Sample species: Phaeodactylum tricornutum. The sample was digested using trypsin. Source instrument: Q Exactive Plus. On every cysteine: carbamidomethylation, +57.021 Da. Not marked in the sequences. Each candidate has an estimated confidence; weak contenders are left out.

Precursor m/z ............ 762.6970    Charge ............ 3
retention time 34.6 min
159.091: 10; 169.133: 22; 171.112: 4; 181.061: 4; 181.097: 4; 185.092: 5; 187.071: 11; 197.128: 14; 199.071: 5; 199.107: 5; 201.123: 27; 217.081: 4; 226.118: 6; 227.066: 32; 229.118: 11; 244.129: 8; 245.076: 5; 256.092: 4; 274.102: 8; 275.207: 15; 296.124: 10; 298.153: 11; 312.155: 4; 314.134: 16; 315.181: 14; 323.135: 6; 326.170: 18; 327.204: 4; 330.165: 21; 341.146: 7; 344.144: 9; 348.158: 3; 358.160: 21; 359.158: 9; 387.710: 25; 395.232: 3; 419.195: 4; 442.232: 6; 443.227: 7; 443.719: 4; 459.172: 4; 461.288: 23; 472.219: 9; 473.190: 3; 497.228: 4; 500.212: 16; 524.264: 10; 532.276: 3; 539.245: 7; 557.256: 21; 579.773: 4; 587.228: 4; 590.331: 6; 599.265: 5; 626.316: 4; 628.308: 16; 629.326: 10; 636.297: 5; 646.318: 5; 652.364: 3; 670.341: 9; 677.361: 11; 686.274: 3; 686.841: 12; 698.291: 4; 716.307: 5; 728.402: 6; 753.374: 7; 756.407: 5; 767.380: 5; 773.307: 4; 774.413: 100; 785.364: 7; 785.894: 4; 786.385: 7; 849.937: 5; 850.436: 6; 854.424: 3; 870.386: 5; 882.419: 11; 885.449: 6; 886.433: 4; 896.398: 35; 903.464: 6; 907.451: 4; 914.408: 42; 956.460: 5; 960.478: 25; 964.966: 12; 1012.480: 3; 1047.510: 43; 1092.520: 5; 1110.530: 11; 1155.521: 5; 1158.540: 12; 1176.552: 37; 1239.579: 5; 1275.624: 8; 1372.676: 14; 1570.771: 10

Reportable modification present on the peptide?
Yes, report acetylation on the N-terminus.

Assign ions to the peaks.
- y2 +KK, 275.21
- y3 +W, 461.29
- y4 +E, 590.33
- y5 +S, 677.36
- y6 +P, 774.41
- y6^2+, 387.71
- y7 +E, 903.46
- y8 +G, 960.48
- y9 +S, 1047.51
- y9^2+, 524.26
- y10 +E, 1176.55
- y11 +V, 1275.62
- y12 +P, 1372.68
- y12^2+, 686.84
- y14 +PT, 1570.77
- y14^2+, 785.89
- y15^2+ +K, 849.94
- y16^2+ +D, 907.45
- y17^2+ +D, 964.97
- b2 +[+42.0106]-SD, 245.08
- b3 +I, 358.16
- b4 +D, 473.19
- b6 +DK, 716.31
- b8 +PT, 914.41
- b10 +PV, 1110.53
- b11 +E, 1239.58
- y6-18, 756.41
- y7-18, 885.45
- y7-17, 886.43
- y7-18^2+, 443.23
- y7-17^2+, 443.72
- y10-18, 1158.54
- y10-18^2+, 579.77
- y17-17^2+, 956.46
- b2-18, 227.07
- b6-18, 698.29
- b8-18, 896.40
- b9-18^2+, 497.23
- b10-18, 1092.52
- a2, 217.08
- a3, 330.17
- internal PV-28, 169.13
- internal PT-28, 171.11
- internal PT-18, 181.10
- internal PS, 185.09
- internal GE, 187.07
- internal PV, 197.13
- internal PT, 199.11
- internal DI-28, 201.12
- internal DI, 229.12
- internal DK, 244.13
- internal ESG-18, 256.09
- internal ESG, 274.10
- internal EPS-18, 296.12
- internal EPS, 314.13
- internal WK, 315.18
- internal PVE, 326.17
- internal KPT, 327.20
- internal DID, 344.14
- internal DDK, 359.16
- internal DKPT, 442.23
- internal DIDD, 459.17
- internal PSEW, 500.21
- internal PVESGE, 599.27
- internal PSEWK, 628.31
- imm. W, 159.09
- y15^2+ isotope, 850.44

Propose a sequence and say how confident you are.
[+42.0106]-SDIDDKPTPVESGEPSEWKK, 0.99

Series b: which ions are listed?
b2, b3, b4, b6, b8, b10 and b11.

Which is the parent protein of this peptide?
Nitrate/nitrite transporter (PHATRDRAFT_26029, B7FTV6), residues 2 to 21.